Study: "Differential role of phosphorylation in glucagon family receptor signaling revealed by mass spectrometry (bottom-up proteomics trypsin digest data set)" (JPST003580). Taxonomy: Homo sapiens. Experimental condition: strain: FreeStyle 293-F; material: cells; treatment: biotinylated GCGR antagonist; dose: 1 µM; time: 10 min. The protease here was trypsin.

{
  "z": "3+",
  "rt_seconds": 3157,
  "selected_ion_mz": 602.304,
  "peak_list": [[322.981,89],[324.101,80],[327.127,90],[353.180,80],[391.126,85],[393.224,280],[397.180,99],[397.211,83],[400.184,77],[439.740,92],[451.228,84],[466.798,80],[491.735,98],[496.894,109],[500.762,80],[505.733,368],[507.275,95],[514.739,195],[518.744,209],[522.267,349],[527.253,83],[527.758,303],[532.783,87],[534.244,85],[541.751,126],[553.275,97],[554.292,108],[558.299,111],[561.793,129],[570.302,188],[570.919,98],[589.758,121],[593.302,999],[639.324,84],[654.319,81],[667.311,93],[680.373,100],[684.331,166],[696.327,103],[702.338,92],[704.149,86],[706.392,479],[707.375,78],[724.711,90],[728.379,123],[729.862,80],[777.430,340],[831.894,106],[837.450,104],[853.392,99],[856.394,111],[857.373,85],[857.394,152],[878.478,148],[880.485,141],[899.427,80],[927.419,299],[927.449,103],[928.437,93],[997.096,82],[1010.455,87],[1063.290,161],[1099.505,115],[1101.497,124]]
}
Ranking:
* (+57.02)-NRLENDGATALAEAFR | 65%
Annotation: 393.224 = y3 | 522.267 = y4 | 593.302 = y5 | 706.392 = y6 | 777.430 = y7 | 878.478 = y8 | 439.740 = y8²⁺ | 570.302 = b4 | 684.331 = b5 | 400.184 = b6²⁺ | 856.394 = b7 | 927.419 = b8 | 514.739 = b9²⁺ | 1099.505 = b10 | 553.275 = b4-NH3 | 667.311 = b5-NH3 | 1010.455 = b9-H2O | 505.733 = b9-H2O²⁺ | 541.751 = b10-NH3²⁺ | 899.427 = a8